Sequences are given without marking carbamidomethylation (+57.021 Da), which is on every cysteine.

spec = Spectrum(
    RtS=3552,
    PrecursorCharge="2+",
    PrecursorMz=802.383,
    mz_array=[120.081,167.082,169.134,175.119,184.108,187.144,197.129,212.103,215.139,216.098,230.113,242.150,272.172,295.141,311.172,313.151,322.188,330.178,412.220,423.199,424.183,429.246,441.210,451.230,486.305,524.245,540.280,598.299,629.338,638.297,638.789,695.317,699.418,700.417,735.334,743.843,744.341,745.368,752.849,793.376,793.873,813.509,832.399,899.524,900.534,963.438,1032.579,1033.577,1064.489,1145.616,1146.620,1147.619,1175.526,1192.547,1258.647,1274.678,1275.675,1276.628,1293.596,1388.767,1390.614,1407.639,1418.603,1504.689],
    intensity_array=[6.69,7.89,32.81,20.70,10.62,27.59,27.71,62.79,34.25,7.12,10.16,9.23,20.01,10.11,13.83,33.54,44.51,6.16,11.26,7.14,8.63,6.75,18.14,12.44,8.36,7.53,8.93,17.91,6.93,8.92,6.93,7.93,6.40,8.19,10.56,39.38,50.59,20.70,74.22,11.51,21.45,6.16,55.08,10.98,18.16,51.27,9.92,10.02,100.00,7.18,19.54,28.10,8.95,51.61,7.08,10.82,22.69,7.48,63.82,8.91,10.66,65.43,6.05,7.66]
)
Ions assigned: 120.081 is immonium F, 169.134 is a2, 175.119 is y1, 184.108 is internal PN-28, 197.129 is b2, 212.103 is internal PN, 216.098 is internal NT, 230.113 is internal TQ, 295.141 is internal FF, 311.172 is b3, 313.151 is internal PNT, 322.188 is y2, 412.220 is b4, 424.183 is internal FFE, 441.210 is internal PNTQ, 451.230 is y3, 540.280 is b5, 598.299 is y4, 638.297 is y10-18^2, 638.789 is y10-17^2, 695.317 is y11-18^2, 743.843 is y12-18^2, 744.341 is y12-17^2, 745.368 is y5, 752.849 is y12^2, 793.376 is precursor-18^2, 793.873 is precursor-17^2, 832.399 is y6, 963.438 is y7, 1064.489 is y8, 1175.526 is y9-17, 1192.547 is y9, 1293.596 is y10, 1390.614 is y11-17, 1407.639 is y11, 1504.689 is y12
Call: VPNTQTMSFFEFR
P(correct): 0.99
Modified residues: none
Calculated monoisotopic mass: 1602.7501 Da
Share of listed intensity explained: 75%
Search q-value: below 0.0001
Observed mass: 1602.751 Da
Order not fixed by the main ion series: none

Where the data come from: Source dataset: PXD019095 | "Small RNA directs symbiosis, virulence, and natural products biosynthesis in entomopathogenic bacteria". The biological source of the sample is Photorhabdus laumondii. Digested with trypsin. The peptides were measured on Q Exactive.